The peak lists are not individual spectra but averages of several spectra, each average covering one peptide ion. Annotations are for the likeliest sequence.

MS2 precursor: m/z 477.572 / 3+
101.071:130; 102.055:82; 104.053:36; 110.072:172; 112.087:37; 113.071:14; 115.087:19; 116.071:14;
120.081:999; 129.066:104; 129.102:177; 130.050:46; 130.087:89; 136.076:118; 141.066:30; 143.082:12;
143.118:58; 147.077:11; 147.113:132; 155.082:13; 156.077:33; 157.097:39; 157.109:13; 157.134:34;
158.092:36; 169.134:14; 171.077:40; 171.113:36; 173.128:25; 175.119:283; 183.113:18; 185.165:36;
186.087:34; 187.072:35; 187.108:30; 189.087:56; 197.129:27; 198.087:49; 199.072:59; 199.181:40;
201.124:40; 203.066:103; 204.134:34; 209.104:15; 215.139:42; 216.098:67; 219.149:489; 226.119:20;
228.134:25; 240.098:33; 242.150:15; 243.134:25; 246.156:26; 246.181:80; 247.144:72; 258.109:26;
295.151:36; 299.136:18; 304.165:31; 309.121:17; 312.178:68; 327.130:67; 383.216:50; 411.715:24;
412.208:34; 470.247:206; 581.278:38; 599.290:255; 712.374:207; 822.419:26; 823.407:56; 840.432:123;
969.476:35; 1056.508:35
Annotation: 175.119 y1 | 312.178 y2 | 383.216 y3 | 470.247 y4 | 599.290 y5 | 712.374 y6 | 840.432 y7 | 969.476 y8 | 1056.508 y9 | 247.144 b2 | 304.165 b3 | 157.109 y1-H2O | 158.092 y1-NH3 | 295.151 y2-NH3 | 581.278 y5-H2O | 822.419 y7-H2O | 823.407 y7-NH3 | 411.715 y7-H2O++ | 412.208 y7-NH3++ | 219.149 a2 | 129.066 int. GA | 129.102 int. VG-CO | 157.097 int. VG | 198.087 int. GAS-H2O | 209.104 int. AH | 215.139 int. LE-CO | 216.098 int. GAS | 228.134 int. VGA | 240.098 int. EQ-H2O | 242.150 int. QL | 243.134 int. LE | 258.109 int. EQ | 101.071 imm(Q) | 102.055 imm(E) | 110.072 imm(H) | 112.087 imm(R-NH3) | 120.081 imm(F)
Best hit: FVGASEQLESAHR [0.99]
Modifications: none
Formula: C61H95N19O21
Theoretical neutral mass: 1429.6950 Da
Intensity explained: 73%
Protein match: Outer membrane protein TolC (tolC, P02930)
Residues: 331-343
Species: Escherichia coli

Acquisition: Sample organism: Escherichia coli. The data were collected using HCD fragmentation.